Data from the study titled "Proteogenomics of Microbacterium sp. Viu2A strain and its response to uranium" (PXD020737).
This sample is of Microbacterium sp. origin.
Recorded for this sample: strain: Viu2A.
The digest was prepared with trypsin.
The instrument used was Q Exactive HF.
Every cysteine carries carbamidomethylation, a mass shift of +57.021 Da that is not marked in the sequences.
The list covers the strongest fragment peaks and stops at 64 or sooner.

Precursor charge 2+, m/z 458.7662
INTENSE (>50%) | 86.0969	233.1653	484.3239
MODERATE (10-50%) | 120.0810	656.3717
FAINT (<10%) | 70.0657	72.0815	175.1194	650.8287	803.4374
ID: IFGDPVLR, very likely; or LFGDPVLR, long shot
These differ only by I and L, which have the same mass.
Mods: none; Molecular formula: C43H69N11O11; Monoisotopic mass: 915.5178 Da; Bonds covered: 4 of 7; Stretches of unproven order: G3-D4, P5-L7
Fragment annotation, taking the likeliest candidate:
86.0969	immonium L/I
484.3239	y4
233.1653	a2
120.0810	immonium F
656.3717	y6
803.4374	y7
175.1194	y1
72.0815	immonium V
70.0657	immonium P